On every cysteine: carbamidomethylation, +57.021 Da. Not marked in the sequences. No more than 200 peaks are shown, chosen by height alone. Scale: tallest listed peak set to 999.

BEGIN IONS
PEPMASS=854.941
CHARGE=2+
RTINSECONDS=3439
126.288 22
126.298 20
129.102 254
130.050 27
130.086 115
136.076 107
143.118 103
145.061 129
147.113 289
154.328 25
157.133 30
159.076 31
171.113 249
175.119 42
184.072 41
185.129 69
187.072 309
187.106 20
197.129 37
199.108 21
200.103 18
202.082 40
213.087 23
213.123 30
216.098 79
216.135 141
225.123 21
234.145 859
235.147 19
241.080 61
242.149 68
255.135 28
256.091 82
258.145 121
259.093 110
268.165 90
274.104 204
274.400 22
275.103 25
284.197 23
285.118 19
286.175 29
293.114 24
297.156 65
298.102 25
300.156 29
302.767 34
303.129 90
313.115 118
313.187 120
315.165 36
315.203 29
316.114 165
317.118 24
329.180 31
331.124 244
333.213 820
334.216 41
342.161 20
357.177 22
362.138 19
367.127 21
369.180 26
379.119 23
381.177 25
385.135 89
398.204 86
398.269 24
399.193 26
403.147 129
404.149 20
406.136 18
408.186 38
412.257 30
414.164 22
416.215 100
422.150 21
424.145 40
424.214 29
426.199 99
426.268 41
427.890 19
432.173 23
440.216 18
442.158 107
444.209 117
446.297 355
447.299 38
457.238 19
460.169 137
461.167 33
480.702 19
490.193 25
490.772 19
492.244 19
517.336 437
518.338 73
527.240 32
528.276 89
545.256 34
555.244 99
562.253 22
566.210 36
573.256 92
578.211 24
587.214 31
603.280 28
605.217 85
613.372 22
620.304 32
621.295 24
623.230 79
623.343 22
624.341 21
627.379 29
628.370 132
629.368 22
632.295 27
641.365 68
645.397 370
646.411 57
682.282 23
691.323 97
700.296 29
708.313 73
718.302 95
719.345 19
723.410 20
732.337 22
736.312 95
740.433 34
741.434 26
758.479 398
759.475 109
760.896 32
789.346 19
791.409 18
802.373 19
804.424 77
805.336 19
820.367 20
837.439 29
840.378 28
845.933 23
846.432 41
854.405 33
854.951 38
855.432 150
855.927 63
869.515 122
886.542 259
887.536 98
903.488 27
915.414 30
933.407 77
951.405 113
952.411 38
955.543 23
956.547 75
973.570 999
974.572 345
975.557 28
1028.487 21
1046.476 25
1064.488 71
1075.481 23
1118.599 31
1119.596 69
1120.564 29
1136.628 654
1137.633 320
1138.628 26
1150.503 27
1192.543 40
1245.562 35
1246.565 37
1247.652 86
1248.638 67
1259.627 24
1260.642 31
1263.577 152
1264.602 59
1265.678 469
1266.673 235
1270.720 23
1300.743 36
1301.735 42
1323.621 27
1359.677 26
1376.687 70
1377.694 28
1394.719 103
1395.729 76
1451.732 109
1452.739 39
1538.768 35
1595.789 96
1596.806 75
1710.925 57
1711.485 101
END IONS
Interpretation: IGSGEEYSQLQAIVSK, probability 0.99
Elemental formula: C74H121N19O27 | Cleavages seen: 15 of 15 | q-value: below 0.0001 | Precursor neutral mass: 1707.867 Da
Annotated peaks:
y9 973.57
y2 234.15
y3 333.21
y10 1136.63
y11 1265.68
y5 517.34
y7 758.48
y6 645.40
y4 446.30
y9 iso1 974.57
y10 iso1 1137.63
int. GE 187.07
y1 147.11
y8 886.54
y1-H2O 129.10
b2 171.11
int. GSGE 331.12
y11 iso1 1266.67
int. SGE 274.10
int. GEE 316.11
b12 1263.58
y2-H2O 216.14
y6-NH3 628.37
int. SGEE 403.15
int. GS 145.06
y8-NH3 869.52
b3 258.15
int. LQA 313.19
b5 444.21
y1-NH3 130.09
b9 951.41
int. EE 259.09
y13 1451.73
imm. Y 136.08
y12 1394.72
a2 143.12
a5 416.22
b5-H2O 426.20
b6-H2O 555.24
y15 1595.79
b7-H2O 718.30
b7 736.31
b6 573.26
y11-H2O 1247.65
int. SGE-H2O 256.09
int. SQ 216.10
b9-H2O 933.41
y12 iso1 1395.73
y9-NH3 956.55
y15 iso1 1596.81
y5 iso1 518.34
b10 1064.49
b13 1376.69
y10-NH3 1119.60
int. AI 185.13
int. QL 242.15
y11-NH3 1248.64
b4-H2O 297.16
int. EE-H2O 241.08
int. LQAI 426.27
int. GSG-H2O 184.07
p-NH3++ 846.43
y3 iso1 334.22
int. GSG 202.08
b11 1192.54
y13 iso1 1452.74
b9 iso1 952.41
y4 iso1 447.30
b12-NH3 1246.57
b4 315.17
b12-H2O 1245.56
y14 1538.77
a6 545.26
int. SQL 329.18
int. GE-CO 159.08
int. QAIV 412.26
int. AI-CO 157.13
y6-H2O 627.38
y3-H2O 315.20
b13 iso1 1377.69
y10 iso2 1138.63
int. EY-H2O 275.10
int. GEE-H2O 298.10
b10-H2O 1046.48
int. EY 293.11
int. GEE iso1 317.12
int. AIV 284.20
p-H2O++ 845.93
y6-NH3 iso1 629.37
int. SGEE iso1 404.15
int. VS 187.11
y2 iso1 235.15
b8-H2O 805.34
int. SQLQ 457.24
int. YSQL 492.24
int. QA 200.10

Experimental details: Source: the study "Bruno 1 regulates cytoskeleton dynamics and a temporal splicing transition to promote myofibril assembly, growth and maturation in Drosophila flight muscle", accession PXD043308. The sample was obtained from Drosophila melanogaster. Recorded for this sample: material: flight muscle. Proteolysis was carried out with trypsin. Instrument: Q Exactive HF; fragmentation: HCD.